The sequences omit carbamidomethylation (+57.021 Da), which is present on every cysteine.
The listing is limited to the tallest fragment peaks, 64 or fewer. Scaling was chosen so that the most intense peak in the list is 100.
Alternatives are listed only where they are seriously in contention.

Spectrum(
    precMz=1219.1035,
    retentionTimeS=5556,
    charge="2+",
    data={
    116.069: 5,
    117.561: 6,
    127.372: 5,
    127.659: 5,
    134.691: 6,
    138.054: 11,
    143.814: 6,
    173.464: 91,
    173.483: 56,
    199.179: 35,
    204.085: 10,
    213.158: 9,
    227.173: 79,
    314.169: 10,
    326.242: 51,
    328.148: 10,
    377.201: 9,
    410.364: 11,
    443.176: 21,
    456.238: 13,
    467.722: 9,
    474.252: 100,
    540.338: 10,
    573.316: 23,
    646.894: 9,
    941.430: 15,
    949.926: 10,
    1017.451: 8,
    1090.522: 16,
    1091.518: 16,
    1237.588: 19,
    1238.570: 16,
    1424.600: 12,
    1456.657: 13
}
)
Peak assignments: y3+ = 377.201, y4+ = 474.252, y5+ = 573.316, y10+ = 1090.522, y11+ = 1237.588, b2+ = 227.173, b3+ = 326.242, b5+ = 540.338, y4-H2O+ = 456.238, a2+ = 199.179, int LV = 213.158, int VVD = 314.169, int PET = 328.148, int DPET = 443.176, y10+ iso1 = 1091.518
Putative peptide: LLVVDPETDAFFNSCGVVPTEK
How sure: good, 90%
Modifications: only the fixed ones
Theoretical neutral mass: 2436.1883 Da
Mass error: +1.7 ppm
Backbone bonds with an ion: 8 of 21
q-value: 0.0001
Protein's organism: Labeo rohita

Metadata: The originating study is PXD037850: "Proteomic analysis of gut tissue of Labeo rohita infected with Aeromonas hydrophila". Biological source: Labeo rohita. Recorded for this sample: material: intestine tissue; treatment: vehicle (PBS injection); time: 48 hours post infection. The proteins had been digested by trypsin. Fragmentation: HCD; instrument: Orbitrap Fusion.